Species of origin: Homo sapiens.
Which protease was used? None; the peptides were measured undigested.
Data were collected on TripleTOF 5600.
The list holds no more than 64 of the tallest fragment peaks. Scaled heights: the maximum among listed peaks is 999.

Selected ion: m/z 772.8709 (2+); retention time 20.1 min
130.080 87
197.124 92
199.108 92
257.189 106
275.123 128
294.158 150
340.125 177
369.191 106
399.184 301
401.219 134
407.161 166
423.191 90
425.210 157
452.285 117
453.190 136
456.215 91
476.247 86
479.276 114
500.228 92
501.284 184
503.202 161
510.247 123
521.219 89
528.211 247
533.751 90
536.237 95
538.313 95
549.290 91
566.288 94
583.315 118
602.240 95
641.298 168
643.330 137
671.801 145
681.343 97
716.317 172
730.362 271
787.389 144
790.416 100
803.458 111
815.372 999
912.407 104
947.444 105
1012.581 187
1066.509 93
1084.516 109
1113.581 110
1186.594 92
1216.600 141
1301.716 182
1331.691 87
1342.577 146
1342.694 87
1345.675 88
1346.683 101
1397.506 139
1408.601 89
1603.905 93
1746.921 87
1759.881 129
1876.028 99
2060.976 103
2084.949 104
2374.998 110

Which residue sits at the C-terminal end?
That is alanine (A).

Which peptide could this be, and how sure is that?
SHDYVNVPTAEEIA
Confidence: secure
Alternatives: -

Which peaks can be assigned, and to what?
b3 340.125, b7-H2O^2 399.184, int YVNV 476.247, b4 503.202, b10-H2O^2 533.751, b5 602.240, b12^2 671.801, b6 716.317, y7 730.362, b7 815.372, b8 912.407, b10-H2O 1066.509, b10 1084.516, b12 1342.577

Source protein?
Lymphocyte transmembrane adapter 1 (LAX1, Q8IWV1), residues 190 to 203.

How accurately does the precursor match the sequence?
Calculated m/z 772.8650 implies an error of +7.6 ppm.